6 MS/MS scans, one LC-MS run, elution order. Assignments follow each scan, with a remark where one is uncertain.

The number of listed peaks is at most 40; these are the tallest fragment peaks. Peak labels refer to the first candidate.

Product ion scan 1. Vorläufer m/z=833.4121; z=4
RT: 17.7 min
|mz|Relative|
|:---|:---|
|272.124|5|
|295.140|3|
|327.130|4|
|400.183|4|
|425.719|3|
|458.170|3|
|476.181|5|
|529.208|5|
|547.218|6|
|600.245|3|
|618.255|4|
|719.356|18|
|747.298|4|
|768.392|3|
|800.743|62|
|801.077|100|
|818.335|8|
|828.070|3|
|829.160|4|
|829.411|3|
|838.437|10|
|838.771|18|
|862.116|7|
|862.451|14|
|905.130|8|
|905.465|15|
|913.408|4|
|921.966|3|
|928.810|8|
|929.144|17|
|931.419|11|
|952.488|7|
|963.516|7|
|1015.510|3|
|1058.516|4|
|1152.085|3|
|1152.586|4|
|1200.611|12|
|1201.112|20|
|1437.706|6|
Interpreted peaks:
1437.706	y14
719.356	y14 2+
1152.085	y22 2+
768.392	y22 3+
1200.611	y23 2+
800.743	y23 3+
838.437	y24 3+
862.116	y25 3+
905.130	y26 3+
928.810	y27 3+
952.488	y28 3+
476.181	b5
547.218	b6
618.255	b7
747.298	b8
818.335	b9
931.419	b10
327.130	b4-H2O
458.170	b5-H2O
529.208	b6-H2O
600.245	b7-H2O
913.408	b10-H2O
829.160	p-NH3 4+
272.124	int(AAE)
801.077	y23 3+ 13C
829.411	p-NH3 4+ 13C
838.771	y24 3+ 13C
862.451	y25 3+ 13C
905.465	y26 3+ 13C
929.144	y27 3+ 13C
1152.586	y22 2+ 13C
1201.112	y23 2+ 13C
Sequence: DATGMAAEALPPQHVGPHLPPGGWRPSNPGMGK
Match confidence: 0.90
Elemental formula: C146H224N44O42S2
Calculated mass: 3329.6186 Da
Source protein: Uncharacterized protein (CHLRE_03g161550v5, A8IFZ1)
Stretches of unproven order: D1-M5, P12-L19, P20-K33

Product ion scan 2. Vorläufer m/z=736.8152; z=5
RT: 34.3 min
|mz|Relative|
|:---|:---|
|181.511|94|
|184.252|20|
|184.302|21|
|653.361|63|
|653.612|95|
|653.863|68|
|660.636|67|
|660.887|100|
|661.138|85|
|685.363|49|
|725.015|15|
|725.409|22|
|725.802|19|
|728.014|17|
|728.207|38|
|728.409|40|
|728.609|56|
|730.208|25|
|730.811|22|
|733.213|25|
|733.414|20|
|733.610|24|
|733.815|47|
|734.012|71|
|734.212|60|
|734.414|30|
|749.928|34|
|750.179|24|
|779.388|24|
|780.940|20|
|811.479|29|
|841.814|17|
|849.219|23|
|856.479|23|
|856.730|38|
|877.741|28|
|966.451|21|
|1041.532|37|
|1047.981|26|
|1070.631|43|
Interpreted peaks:
1070.631	y11
685.363	b7
1041.532	b11
733.213	p-H2O 5+
733.414	p-NH3 5+
733.610	p-NH3 5+ 13C
733.815	p-NH3 5+ 13C2
734.012	p-NH3 5+ 13C3
Sequence: TRGALADVAADVAARPPRVPGLSRPDAAAALLSGQLR
Match confidence: 0.60
Alternative assignments: something else 0.40

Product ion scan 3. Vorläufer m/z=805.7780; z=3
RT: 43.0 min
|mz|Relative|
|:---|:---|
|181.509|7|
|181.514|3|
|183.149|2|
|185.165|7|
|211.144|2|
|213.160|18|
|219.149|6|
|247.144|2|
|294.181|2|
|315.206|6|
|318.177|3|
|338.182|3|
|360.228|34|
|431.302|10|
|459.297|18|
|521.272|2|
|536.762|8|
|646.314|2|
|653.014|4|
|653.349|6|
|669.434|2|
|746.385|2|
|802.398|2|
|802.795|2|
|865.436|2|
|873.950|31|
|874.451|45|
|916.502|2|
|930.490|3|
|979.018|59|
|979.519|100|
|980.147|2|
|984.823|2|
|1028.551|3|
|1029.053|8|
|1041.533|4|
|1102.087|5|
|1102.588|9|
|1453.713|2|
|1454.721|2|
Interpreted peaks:
318.177	y4
646.314	y7
1041.533	y11
521.272	y11 2+
1453.713	y14
873.950	y17 2+
930.490	y18 2+
979.018	y19 2+
1028.551	y20 2+
1102.087	y21 2+
213.160	b2
360.228	b3
459.297	b4
669.434	b6
865.436	y17-NH3 2+
185.165	a2
431.302	a4
183.149	int(PL-CO)
211.144	int(PL)
219.149	int(FV-CO)
247.144	int(FV)
294.181	int(PPV)
874.451	y17 2+ 13C
979.519	y19 2+ 13C
1029.053	y20 2+ 13C
1102.588	y21 2+ 13C
1454.721	y14 13C
Sequence: VLFVPLPPVHFQPAQVAQEGGGK
Match confidence: 0.90
Elemental formula: C114H175N29O29
Calculated mass: 2414.3111 Da
Source protein: Uncharacterized protein (CHLRE_12g555950v5, A0A2K3D5V4)
Stretches of unproven order: V1-L2, P7-V9, H10-Q12, P13-V16, A17-E19, G20-K23

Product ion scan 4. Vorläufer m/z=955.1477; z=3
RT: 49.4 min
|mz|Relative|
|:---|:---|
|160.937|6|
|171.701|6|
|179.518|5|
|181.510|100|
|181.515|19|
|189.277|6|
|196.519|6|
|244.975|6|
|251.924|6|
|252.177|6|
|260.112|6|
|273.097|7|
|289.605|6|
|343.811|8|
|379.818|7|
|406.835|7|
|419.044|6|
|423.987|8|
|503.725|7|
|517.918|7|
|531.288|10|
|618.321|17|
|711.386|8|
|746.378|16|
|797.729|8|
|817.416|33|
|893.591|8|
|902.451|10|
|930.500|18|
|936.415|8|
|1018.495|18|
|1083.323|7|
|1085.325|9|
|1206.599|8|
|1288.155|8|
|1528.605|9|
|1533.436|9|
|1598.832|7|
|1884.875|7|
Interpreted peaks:
531.288	y5
618.321	y6
746.378	y7
817.416	y8
930.500	y9
Sequence: AKTPFGQVPVLEFEDGSMLAQSGAIDR
Match confidence: 0.60
Alternative assignments: something else 0.40

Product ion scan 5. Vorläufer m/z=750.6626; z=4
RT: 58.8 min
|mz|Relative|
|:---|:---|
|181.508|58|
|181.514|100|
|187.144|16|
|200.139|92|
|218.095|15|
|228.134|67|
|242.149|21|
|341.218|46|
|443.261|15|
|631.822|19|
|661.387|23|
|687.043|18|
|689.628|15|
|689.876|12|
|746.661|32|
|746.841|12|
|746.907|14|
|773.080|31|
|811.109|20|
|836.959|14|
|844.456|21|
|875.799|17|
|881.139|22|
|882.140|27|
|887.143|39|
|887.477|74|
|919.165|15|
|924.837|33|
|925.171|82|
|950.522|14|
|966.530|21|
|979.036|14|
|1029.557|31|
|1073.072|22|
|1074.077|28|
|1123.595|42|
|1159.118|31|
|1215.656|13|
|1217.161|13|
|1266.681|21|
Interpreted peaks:
836.959	y14 2+
950.522	y16 2+
979.036	y17 2+
1029.557	y18 2+
1073.072	y19 2+
1123.595	y20 2+
1159.118	y21 2+
773.080	y21 3+
1215.656	y22 2+
844.456	y23 3+
887.143	y24 3+
924.837	y25 3+
228.134	b2
341.218	b3
200.139	a2
242.149	int(LQ)
887.477	y24 3+ 13C
925.171	y25 3+ 13C
Sequence: NLLQTLATSTGNILENKDLLDKLNETK
Match confidence: 0.90
Elemental formula: C129H223N35O46
Calculated mass: 2998.6186 Da
Stretches of unproven order: N1-L2, N12-I13, L14-K27

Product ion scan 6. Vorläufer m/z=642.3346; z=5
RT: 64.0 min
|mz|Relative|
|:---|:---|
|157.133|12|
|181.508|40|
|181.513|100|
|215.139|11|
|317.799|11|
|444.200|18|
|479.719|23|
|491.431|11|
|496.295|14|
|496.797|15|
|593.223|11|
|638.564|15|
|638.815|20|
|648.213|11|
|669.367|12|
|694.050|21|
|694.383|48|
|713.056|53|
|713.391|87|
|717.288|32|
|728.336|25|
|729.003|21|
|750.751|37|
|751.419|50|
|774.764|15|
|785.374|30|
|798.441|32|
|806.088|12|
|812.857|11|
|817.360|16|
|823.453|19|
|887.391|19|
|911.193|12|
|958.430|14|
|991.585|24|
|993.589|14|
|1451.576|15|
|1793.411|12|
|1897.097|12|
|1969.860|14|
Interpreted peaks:
991.585	y8
496.295	y8 2+
823.453	y14 2+
694.050	y18 3+
713.056	y19 3+
750.751	y20 3+
717.288	b7
887.391	b9
958.430	b10
157.133	a2
496.797	y8 2+ 13C
694.383	y18 3+ 13C
713.391	y19 3+ 13C
Sequence: LADAC[+57.0215]DAVAALGPSLHPDDLTLPLLHVAWR
Match confidence: 0.60
Alternative assignments: something else 0.40

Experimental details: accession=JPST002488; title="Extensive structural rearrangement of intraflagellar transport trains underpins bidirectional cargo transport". Organism(s): Chlamydomonas reinhardtii. Experimental condition: strain: CC-4422 (dhc1b-3, mt+); genotype: dhc1b-3 temperature-sensitive dynein-2 heavy chain mutant; material: cilia; treatment: 34 °C for 10 hours, in situ DSSO cross-linking; medium: Tris-acetate-phosphate (TAP); extract: DSSO cross-linked peptides, size exclusion chromatography fraction; fraction: SEC A4. Proteins were cut into peptides with trypsin. Instrument used: Orbitrap Eclipse.